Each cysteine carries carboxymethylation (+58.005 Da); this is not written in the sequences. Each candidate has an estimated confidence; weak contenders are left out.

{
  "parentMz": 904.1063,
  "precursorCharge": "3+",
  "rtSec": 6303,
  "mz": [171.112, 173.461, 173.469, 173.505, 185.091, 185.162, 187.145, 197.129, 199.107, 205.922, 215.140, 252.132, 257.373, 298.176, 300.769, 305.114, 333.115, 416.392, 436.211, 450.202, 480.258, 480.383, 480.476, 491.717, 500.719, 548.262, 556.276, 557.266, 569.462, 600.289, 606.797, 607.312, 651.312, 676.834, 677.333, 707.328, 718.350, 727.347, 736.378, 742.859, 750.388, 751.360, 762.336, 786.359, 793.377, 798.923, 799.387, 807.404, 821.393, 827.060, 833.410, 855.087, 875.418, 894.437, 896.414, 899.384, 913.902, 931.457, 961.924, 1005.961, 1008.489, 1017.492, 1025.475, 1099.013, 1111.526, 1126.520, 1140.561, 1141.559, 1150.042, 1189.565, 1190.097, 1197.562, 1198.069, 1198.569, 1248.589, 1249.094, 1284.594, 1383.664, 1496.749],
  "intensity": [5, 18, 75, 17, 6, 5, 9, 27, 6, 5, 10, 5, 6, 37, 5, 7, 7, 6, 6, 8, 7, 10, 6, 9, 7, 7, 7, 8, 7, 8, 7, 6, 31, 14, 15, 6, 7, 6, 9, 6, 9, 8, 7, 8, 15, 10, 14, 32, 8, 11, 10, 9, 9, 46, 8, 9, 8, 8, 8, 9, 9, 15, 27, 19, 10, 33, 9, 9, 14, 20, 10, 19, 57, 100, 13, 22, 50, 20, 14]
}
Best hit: LTTPTYGDLN(deam)HLVSATMSGVTTCLR
Estimated probability: 0.95
Other candidates: none close
Modifications: deamidation on N10
Monoisotopic mass: 2709.2990 Da
Precursor error: -0.7 ppm
Explained intensity: 55%
Bond coverage: 15 of 24
Peak labels: 1198.569 = y22²⁺ isotope | 1198.069 = y22²⁺ | 1284.594 = y12 | 894.437 = y8 | 298.176 = b3-H2O | 1126.520 = y10 | 807.404 = y7 | 651.312 = y5 | 1025.475 = y9 | 197.129 = b2-H2O | 1249.094 = y23²⁺ isotope | 1383.664 = y13 | 1189.565 = y22-NH3²⁺ | 1099.013 = y20²⁺ | 1197.562 = y11 | 1017.492 = y19²⁺ | 1496.749 = y14 | 1248.589 = y23²⁺ | 215.140 = b2 | 750.388 = y6 | 187.145 = a2 | 1008.489 = y19-H2O²⁺ | 931.457 = y17²⁺ | 199.107 = internal-TP | 171.112 = internal-TP-CO

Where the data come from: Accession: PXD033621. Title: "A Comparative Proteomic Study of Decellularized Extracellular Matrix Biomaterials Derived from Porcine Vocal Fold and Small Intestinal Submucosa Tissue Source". The sample originates from Sus scrofa. The study compares the proteomes of decellularized extracellular matrix (dECM) biomaterials from two porcine tissue sources. Native vocal fold tissue, vocal fold dECM, and a commercial small intestinal submucosa dECM were each analysed in six runs. Recorded for this sample: material: vocal fold; treatment: decellularized. Enzymatic digestion was performed using trypsin. Measured on Orbitrap Fusion.